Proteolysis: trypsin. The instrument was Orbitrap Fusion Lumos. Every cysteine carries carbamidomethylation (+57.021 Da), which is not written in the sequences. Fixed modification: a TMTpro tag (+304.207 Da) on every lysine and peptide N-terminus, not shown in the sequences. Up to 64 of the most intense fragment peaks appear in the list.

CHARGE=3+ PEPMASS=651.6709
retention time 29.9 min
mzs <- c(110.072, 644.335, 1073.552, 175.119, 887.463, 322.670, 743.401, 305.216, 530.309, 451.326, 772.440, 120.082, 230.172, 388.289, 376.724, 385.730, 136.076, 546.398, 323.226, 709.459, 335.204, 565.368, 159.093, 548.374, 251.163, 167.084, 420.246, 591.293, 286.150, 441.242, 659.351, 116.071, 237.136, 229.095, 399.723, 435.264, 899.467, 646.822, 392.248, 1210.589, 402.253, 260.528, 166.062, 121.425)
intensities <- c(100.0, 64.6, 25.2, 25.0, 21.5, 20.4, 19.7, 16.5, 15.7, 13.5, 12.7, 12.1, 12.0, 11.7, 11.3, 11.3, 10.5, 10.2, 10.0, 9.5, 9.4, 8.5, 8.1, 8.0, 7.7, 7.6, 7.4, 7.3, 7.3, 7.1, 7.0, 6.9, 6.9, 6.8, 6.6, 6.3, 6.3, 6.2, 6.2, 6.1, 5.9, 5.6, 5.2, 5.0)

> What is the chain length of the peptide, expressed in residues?
It contains 14 residues.

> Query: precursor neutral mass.
Subtract 1.00728 from the m/z and multiply the result by 3: 1951.991 Da.

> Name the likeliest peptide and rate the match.
SHDVHWDIEGAVQR
Conf.: 0.99

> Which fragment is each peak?
110.072,immonium H
159.093,immonium W
175.119,y1
237.136,int. VH
286.150,y2-NH3
305.216,cleaved tag
322.670,b3²⁺
392.248,b1
402.253,y3
530.309,y5
591.293,b7²⁺
644.335,b3
646.822,y11-NH3²⁺
659.351,y6
743.401,b4
772.440,y7
887.463,y8
1073.552,y9
1210.589,y10

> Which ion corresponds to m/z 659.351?
m/z 659.351 = y6; the last 6 residues (EGAVQR), charge 1+.

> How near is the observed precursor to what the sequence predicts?
With a calculated m/z of 651.6681, the error comes to +4.3 ppm.

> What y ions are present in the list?
y1, y3, y5, y6, y7, y8, y9 and y10.

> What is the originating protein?
GPI-anchor transamidase component PIGS (Pigs, Q6PD26), residues 240 to 253.